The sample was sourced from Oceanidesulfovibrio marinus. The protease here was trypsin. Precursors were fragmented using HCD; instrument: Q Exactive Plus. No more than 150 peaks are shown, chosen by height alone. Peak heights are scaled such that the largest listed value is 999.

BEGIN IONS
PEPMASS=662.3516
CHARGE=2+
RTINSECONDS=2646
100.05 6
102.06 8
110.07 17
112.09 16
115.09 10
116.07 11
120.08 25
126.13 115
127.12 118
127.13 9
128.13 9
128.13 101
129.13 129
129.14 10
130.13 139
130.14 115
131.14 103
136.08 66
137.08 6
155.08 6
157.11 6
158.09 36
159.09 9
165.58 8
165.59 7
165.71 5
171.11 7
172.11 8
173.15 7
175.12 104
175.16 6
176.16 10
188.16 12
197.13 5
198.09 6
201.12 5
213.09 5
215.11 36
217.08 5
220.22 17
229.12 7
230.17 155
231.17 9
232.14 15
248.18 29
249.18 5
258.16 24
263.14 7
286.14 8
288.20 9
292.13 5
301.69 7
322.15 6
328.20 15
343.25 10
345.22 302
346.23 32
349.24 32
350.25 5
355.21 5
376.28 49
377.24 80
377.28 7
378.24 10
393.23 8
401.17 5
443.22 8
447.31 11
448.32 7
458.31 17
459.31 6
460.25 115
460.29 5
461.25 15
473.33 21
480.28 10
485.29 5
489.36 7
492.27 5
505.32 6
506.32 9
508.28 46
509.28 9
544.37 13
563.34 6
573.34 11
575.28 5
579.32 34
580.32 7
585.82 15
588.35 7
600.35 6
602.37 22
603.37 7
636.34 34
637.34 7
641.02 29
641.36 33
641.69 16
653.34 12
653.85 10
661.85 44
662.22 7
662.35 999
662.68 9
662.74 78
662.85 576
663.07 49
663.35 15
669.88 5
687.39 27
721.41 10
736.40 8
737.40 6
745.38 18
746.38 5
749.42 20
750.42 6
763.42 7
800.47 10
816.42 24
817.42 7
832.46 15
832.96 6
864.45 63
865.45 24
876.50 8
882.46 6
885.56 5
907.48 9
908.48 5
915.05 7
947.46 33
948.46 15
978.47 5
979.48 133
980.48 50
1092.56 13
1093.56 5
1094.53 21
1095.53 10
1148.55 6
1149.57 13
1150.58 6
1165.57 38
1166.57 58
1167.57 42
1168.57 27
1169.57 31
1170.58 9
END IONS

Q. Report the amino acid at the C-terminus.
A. Arginine, written R.

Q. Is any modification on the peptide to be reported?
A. Yes. To be listed: a TMT 6/10/11-plex tag on the N-terminus.

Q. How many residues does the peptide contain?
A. 10 residues.

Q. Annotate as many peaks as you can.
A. 175.12 is y1, 232.14 is y2, 345.22 is y3, 460.25 is y4, 575.28 is y5, 745.38 is y7, 816.42 is y8, 947.46 is y9, 377.24 is b1, 508.28 is b2, 579.32 is b3, 636.34 is b4, 749.42 is b5, 864.45 is b6, 979.48 is b7, 1092.56 is b8, 1149.57 is b9, 157.11 is y1-H2O, 158.09 is y1-NH3, 215.11 is y2-NH3, 328.20 is y3-NH3, 443.22 is y4-NH3, 349.24 is a1, 480.28 is a2, 653.34 is prec-H2O^2, 662.35 is prec^2, 171.11 is int(GL), 201.12 is int(LD-CO), 229.12 is int(LD), 286.14 is int(GLD), 401.17 is int(GLDD), 112.09 is R-NH3 immonium, 120.08 is F immonium, 230.17 is whole tag, 126.13 is tag reporter, 127.12 is tag reporter, 127.13 is tag reporter, 128.13 is tag reporter, 128.13 is tag reporter, 129.13 is tag reporter, 129.14 is tag reporter, 130.13 is tag reporter, 130.14 is tag reporter, 131.14 is tag reporter, 231.17 is whole tag+i, 346.23 is y3+i, 350.25 is a1+i, 378.24 is b1+i, 461.25 is y4+i, 509.28 is b2+i, 580.32 is b3+i, 637.34 is b4+i, 653.85 is prec-H2O^2+i, 662.85 is prec^2+i, 746.38 is y7+i, 750.42 is b5+i, 817.42 is y8+i, 865.45 is b6+i, 948.46 is y9+i, 980.48 is b7+i, 1093.56 is b8+i, 1150.58 is b9+i

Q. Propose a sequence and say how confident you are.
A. (tmt)-FMAGLDDLGR, probability 0.99

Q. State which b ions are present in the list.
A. b1, b2, b3, b4, b5, b6, b7, b8 and b9.

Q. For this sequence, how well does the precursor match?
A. Expected m/z 662.3501; deviation +2.3 ppm.

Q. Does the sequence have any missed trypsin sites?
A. Zero.

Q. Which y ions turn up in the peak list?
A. y1, y2, y3, y4, y5, y7, y8 and y9.